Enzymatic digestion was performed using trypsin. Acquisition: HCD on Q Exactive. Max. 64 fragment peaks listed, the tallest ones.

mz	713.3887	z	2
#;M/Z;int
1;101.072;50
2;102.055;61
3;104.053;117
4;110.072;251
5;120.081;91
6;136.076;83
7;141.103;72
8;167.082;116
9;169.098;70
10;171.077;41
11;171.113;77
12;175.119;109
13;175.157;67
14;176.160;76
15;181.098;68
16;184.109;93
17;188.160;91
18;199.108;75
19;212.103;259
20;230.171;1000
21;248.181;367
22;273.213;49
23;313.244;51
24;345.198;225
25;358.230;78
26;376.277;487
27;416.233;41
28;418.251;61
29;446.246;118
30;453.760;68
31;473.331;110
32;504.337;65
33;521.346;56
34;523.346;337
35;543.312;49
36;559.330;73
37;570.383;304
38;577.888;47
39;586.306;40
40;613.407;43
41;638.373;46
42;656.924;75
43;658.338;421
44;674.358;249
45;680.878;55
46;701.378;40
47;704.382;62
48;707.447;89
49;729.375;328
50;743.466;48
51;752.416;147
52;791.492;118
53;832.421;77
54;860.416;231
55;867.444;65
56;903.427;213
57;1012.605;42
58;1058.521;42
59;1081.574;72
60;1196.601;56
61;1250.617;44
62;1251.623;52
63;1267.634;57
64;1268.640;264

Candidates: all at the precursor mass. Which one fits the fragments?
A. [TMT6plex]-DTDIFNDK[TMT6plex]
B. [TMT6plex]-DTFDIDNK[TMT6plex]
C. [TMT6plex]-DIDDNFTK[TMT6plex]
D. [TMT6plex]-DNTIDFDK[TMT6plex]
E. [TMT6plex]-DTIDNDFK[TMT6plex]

E
Per candidate, the matched b and y ions number 6 for A, 4 for B, 3 for C, 4 for D and 11 for E.

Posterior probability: 99%
Matched peaks: imm F at 120.081, tag ion at 230.171, b1 at 345.198, y1 at 376.277, a2 at 418.251, b2 at 446.246, y2 at 523.346, b3 at 559.330, y3 at 638.373, b4 at 674.358, precursor-H2O(2+) at 704.382, y4 at 752.416, y5 at 867.444, b6 at 903.427, y7 at 1081.574